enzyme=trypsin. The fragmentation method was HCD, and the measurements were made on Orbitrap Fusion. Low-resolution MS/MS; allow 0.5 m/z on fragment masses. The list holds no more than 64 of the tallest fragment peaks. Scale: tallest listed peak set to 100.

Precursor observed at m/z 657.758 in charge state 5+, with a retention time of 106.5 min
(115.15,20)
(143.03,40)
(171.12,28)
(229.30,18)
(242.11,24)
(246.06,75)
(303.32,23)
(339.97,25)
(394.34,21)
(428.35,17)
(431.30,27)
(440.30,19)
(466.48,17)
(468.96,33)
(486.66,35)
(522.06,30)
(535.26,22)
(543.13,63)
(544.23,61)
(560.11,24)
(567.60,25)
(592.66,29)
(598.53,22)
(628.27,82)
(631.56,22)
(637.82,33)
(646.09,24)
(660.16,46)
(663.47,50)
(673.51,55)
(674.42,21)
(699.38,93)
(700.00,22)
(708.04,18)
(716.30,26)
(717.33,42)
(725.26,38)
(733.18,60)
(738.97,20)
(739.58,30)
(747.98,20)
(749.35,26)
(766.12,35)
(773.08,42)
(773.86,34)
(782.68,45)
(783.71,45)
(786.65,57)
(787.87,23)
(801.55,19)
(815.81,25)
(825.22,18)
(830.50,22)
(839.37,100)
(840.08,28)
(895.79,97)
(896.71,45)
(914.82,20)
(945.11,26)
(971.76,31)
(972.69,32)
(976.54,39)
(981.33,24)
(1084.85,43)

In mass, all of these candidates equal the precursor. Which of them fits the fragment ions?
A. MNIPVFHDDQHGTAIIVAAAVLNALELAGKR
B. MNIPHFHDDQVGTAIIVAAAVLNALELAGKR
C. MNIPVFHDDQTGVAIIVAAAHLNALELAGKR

The answer is A, MNIPVFHDDQHGTAIIVAAAVLNALELAGKR.

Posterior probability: 99%
Peak identities: 839.37 is b7 or b15²⁺ | 895.79 is b16²⁺ | 246.06 is b2 | 543.13 is y10²⁺ | 786.65 is y7 | 673.51 is y6 | 663.47 is y13²⁺ | 782.68 is b14²⁺ | 1084.85 is y10 | 976.54 is y20²⁺ or y28³⁺ | 971.76 is y9 | 739.58 is y22³⁺ or y15-H2O²⁺ | 592.66 is y11²⁺ or y18-H2O³⁺ | 431.30 is y4 | 945.11 is b17²⁺ | 303.32 is y2 | 535.26 is b9²⁺ | 598.53 is y18³⁺ | 674.42 is y6 M+1 | 914.82 is b26³⁺ | 428.35 is a4